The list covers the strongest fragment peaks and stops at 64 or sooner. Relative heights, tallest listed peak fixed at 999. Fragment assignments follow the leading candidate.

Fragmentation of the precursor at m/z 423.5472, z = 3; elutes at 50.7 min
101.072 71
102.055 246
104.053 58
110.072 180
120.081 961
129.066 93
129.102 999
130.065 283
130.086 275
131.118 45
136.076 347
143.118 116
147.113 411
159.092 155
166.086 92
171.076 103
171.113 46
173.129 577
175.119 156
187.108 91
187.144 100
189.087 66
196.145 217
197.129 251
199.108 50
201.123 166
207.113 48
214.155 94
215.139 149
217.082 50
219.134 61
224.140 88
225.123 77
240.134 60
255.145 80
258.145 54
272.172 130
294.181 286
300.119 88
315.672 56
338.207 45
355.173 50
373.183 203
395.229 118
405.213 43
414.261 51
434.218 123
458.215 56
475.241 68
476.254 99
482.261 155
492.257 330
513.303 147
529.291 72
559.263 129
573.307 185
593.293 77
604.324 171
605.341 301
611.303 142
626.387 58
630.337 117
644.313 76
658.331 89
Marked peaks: 102.055 -> imm. E | 120.081 -> imm. F | 129.102 -> y1-H2O | 130.086 -> y1-NH3 | 147.113 -> y1 | 159.092 -> imm. W | 189.087 -> a2 | 217.082 -> b2 | 294.181 -> y2 | 355.173 -> b3-H2O | 373.183 -> b3 | 395.229 -> y3 | 458.215 -> internal DRW | 482.261 -> y4 | 559.263 -> b4 | 593.293 -> y5-H2O | 611.303 -> y5 | 630.337 -> a5 | 658.331 -> b5
Peptide: TDRWVESTFK 0.99
Molecular formula: C57H85N15O18
Calculated monoisotopic mass: 1267.6197 Da
Mass error: +0.1 ppm
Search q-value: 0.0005
Peptide ends: one end was not made by the enzyme
Stretches of unproven order: T1-D2

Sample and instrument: Proteolysis: trypsin. The mass spectrometer was Q Exactive.